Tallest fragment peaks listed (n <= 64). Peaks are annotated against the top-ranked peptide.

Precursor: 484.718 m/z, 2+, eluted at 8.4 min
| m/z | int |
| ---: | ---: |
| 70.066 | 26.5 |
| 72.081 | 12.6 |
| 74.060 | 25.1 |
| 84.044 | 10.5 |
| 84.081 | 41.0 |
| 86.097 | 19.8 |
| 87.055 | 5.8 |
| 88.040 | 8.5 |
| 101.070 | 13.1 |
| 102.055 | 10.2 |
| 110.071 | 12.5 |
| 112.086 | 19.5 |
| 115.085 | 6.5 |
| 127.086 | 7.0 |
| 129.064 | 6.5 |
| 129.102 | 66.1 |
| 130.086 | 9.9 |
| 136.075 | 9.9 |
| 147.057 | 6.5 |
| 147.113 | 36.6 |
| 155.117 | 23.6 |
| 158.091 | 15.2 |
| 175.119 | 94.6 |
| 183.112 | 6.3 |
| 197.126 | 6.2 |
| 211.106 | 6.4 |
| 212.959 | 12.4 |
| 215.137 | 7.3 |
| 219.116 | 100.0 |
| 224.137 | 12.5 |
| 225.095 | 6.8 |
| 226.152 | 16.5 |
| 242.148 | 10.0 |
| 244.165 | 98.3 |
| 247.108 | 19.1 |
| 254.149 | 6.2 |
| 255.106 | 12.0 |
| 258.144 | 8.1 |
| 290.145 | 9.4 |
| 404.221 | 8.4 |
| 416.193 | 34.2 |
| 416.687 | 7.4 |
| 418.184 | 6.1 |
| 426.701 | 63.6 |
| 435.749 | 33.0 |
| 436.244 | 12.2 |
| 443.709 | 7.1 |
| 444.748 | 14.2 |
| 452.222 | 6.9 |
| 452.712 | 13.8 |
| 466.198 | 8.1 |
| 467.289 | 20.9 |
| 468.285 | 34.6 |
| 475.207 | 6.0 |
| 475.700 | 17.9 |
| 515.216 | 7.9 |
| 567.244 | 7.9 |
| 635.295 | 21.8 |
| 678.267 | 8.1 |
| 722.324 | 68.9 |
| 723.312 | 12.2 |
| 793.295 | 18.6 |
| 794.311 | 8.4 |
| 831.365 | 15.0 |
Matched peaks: immonium V at 72.08 | immonium T at 74.06 | immonium Q-NH3 at 84.04 | immonium Q at 101.07 | immonium R-NH3 at 112.09 | y1-NH3 at 158.09 | y1 at 175.12 | b2-CH4SO at 183.11 | a2 at 219.12 | b2 at 247.11 | y3 at 404.22 | y5 at 635.30 | y6 at 722.32 | b7 at 794.31
Potential peptides:
1. M[Oxidation]VSGC[Propionamide]QTR (very likely)
PTMs: oxidation on M1 and propionamide on C5
Matched intensity: 33%
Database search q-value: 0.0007
Protein match: Leucine rich repeat containing 47 (LRRC47, A0AAA9TA93)
Observed mass: 967.421 Da
Order not fixed by the main ion series: M1-V2, G4-C5, Q6-T7

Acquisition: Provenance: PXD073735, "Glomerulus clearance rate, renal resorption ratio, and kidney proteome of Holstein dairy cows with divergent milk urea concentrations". The material is from Bos taurus. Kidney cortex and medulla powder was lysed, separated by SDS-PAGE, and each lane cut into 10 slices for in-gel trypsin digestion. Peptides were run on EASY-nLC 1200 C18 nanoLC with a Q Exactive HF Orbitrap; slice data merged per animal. Sample conditions: strain: German Holstein; material: kidney cortex and medulla; medium: total mixed ration, 15% crude protein. The enzyme used for digestion was trypsin. The mass spectrometer was Q Exactive HF.